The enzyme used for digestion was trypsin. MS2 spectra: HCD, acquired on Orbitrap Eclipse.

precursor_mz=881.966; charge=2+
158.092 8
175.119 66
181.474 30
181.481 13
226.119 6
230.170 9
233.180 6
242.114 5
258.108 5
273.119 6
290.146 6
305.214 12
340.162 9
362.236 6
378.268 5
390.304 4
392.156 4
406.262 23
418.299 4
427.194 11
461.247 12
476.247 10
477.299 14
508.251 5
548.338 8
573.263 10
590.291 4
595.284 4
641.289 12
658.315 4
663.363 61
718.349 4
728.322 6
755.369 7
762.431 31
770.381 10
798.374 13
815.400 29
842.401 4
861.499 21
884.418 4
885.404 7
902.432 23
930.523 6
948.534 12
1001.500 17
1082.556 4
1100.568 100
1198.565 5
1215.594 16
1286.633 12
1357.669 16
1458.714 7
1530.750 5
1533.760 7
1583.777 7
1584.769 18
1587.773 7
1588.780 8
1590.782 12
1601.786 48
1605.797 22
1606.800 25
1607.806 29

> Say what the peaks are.
y(1) +R (175.12) | y(2) +D (290.15) | y(4) +SV (476.25) | y(5) +N (590.29) | y(7) +GA (718.35) | y(8) +P (815.40) | y(9) +S (902.43) | y(10) +V (1001.50) | y(11) +V (1100.57) | y(12) +D (1215.59) | y(13) +A (1286.63) | y(14) +A (1357.67) | b(1) +[+304.2071]-T (406.26) | b(2) +A (477.30) | b(3) +A (548.34) | b(4) +D (663.36) | b(5) +V (762.43) | b(6) +V (861.50) | b(7) +S (948.53) | y(1)-NH3 (158.09) | y(2)-NH3 (273.12) | y(5)-NH3 (573.26) | y(8)-NH3 (798.37) | y(9)-H2O (884.42) | y(9)-NH3 (885.40) | y(11)-H2O (1082.56) | y(12)-NH3 (1198.57) | b(7)-H2O (930.52) | a(1) (378.27) | int(PGA) (226.12) | int(SPG) (242.11) | int(AAD) (258.11) | int(PGAN) (340.16) | int(PGANS) (427.19) | intact tag (305.21)

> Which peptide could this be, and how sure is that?
[+304.2071]-TAADVVSPGANSVDR
Reliability: very strong
Not ruled out: none found

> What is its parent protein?
OTU domain-containing protein 4 (Otud4, B2RRE7, Mus musculus), residues 994 to 1008.